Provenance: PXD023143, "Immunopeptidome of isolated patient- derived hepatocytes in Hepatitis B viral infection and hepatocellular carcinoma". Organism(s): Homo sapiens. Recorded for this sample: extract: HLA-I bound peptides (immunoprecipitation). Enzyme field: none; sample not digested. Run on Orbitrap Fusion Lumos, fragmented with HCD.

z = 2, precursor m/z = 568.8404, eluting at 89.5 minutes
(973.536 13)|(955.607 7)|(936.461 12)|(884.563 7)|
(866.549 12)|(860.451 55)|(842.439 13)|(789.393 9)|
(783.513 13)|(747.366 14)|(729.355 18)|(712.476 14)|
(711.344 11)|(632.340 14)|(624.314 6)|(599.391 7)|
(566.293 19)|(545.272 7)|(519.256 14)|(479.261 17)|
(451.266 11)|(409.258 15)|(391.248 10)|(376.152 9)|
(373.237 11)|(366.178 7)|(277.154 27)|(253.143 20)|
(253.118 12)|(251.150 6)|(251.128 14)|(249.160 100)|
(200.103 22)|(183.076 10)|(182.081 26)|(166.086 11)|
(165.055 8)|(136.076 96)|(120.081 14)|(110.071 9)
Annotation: 182.081: y1; 253.118: y2; 599.391: b5; 712.476: b6; 783.513: b7; 884.563: b8; 866.549: b8-H2O; 120.081: imm F; 136.076: imm Y
Peptide candidates:
- KLFPLLATAY, probability 99%
Modifications: none
Theoretical neutral mass: 1135.6641 Da
Precursor mass error: +1.9 ppm
Share of listed intensity explained: 28%
Bonds covered: 5 of 9
Source protein: Peroxisomal acyl-coenzyme A oxidase 1 (ACOX1, Q15067)
Protein positions: 330-339
Protein's organism: Homo sapiens
Neutral mass: 1135.666 Da
Stretches of unproven order: K1-L5
Likely co-fragmented peptide: YLLDLHSYL [z=2] - 277.154: b2; 519.256: y4; 632.340: y5; 747.366: y6; 842.439: b7; 860.451: y7; 973.536: y8